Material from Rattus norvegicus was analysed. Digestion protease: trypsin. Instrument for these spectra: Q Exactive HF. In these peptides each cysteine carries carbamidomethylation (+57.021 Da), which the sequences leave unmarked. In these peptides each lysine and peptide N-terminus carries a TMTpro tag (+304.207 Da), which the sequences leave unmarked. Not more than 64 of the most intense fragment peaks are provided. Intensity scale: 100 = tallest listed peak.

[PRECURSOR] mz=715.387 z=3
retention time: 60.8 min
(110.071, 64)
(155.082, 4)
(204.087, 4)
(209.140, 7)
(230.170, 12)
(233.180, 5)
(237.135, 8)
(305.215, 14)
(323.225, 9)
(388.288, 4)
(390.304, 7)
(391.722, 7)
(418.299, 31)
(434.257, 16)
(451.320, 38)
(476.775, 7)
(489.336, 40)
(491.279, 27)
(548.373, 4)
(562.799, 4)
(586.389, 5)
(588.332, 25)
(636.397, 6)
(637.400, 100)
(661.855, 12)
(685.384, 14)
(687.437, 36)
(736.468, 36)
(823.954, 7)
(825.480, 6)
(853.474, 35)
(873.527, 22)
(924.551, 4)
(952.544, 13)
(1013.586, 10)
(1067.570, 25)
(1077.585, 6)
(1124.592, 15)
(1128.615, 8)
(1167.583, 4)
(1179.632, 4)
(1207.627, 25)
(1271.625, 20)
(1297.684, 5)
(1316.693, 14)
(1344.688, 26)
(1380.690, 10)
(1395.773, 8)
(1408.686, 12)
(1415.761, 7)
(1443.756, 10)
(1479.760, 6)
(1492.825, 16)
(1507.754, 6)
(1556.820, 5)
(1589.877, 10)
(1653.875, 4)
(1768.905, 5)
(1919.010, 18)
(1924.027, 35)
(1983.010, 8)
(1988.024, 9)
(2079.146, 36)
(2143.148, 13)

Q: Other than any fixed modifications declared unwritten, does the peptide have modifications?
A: Yes, this peptide carries oxidation on M10.

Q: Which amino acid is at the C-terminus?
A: Lysine, K.

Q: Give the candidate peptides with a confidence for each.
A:
- EGPPPAVDGM[+15.9949]HVWK (99%)

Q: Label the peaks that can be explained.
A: 637.400: y2; 110.071: imm H; 451.320: y1; 736.468: y3; 853.474: b6; 491.279: b2; 1344.688: b11-CH4SO; 1207.627: b10-CH4SO; 1067.570: b8; 588.332: b3; 873.527: y4; 1271.625: b10; 434.257: b1; 1492.825: y11-CH4SO; 1124.592: b9; 305.215: whole tag; 685.384: b4; 952.544: b7; 1408.686: b11; 1589.877: y12-CH4SO; 1013.586: y6-CH4SO; 1443.756: b12-CH4SO; 1380.690: a11; 237.135: internal HV; 1128.615: y7-CH4SO; 1395.773: y10-CH4SO; 209.140: internal HV-CO; 825.480: a6; 1077.585: y6; 1507.754: b12; 1479.760: a12; 1556.820: y11; 1653.875: y12; 924.551: a7; 155.082: internal GP

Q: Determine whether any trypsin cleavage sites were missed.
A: Missed cleavages: none.